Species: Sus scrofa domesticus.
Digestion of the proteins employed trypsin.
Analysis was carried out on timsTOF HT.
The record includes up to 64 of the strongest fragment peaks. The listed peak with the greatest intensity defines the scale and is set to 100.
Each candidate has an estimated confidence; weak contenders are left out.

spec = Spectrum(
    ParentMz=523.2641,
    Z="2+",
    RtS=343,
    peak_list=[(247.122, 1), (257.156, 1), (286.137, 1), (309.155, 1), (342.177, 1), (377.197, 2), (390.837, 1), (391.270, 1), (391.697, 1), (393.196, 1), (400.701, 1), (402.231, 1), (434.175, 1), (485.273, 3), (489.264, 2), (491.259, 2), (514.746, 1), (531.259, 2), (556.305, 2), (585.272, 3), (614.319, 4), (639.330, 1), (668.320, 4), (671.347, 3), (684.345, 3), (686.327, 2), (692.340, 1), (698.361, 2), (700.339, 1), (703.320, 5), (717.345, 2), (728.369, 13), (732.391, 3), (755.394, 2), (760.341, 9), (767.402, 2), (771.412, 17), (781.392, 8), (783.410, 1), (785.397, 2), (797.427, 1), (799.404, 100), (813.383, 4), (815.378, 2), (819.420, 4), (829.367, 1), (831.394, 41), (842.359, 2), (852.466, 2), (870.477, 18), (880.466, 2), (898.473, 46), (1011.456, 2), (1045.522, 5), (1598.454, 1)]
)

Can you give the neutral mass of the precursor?
Neutral mass: 1044.514 Da; formula: (m/z − 1.00728) × 2.

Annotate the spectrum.
799.404 = b8; 898.473 = b9; 831.394 = y8; 870.477 = a9; 771.412 = a8; 728.369 = b7; 781.392 = b8-H2O; 1045.522 = parent; 813.383 = y8-H2O; 614.319 = b5; 671.347 = b6; 717.345 = y7; 880.466 = b9-H2O; 391.697 = b8-NH3++

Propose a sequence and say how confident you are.
TINREGGAVE
Assignment confidence: very high, 99%
Competing matches: nothing close

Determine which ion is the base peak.
It is b8 at m/z 799.404: the first 8 residues (TINREGGA), charge 1+.

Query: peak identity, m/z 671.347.
m/z 671.347: b6, the first 6 residues (TINREG), charge 1+.